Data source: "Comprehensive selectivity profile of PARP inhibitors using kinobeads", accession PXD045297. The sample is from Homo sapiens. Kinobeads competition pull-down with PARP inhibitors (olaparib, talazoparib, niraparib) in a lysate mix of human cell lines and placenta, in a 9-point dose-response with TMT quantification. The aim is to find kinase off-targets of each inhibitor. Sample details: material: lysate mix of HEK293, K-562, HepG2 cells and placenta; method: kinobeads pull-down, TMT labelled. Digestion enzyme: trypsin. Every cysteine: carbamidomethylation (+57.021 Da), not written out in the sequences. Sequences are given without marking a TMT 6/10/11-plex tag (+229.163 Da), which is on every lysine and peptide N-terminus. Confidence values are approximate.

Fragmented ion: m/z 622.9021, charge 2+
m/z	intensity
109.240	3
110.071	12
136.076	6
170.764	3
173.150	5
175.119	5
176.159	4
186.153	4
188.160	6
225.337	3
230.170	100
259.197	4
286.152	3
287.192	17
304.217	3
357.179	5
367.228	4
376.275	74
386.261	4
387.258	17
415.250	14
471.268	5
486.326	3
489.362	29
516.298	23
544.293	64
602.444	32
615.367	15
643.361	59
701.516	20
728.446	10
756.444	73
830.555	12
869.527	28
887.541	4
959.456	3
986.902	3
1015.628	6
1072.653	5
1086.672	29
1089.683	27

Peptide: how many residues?
The peptide has 7 residues.

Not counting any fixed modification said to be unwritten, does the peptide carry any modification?
No, none.

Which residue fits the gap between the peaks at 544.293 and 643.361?
Measured gap 99.068 versus residue mass 99.068: a match to valine (V).

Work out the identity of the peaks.
y1 376.275
y2 489.362
y3 602.444
y4 701.516
y5 830.555
b1 287.192
b2 415.250
b3 544.293
b4 643.361
b5 756.444
b6 869.527
a1 259.197
a2 387.258
a3 516.298
a4 615.367
a5 728.446
int. QEV 357.179
tag ion 230.170

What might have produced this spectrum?
GQEVLIK
ID confidence: 99%
Could also be: n/a

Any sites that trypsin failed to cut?
No missed cleavages.

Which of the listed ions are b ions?
b1, b2, b3, b4, b5 and b6.

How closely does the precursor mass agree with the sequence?
The calculated value is m/z 622.9026, and the resulting error is -0.7 ppm.

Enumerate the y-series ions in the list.
y1, y2, y3, y4 and y5.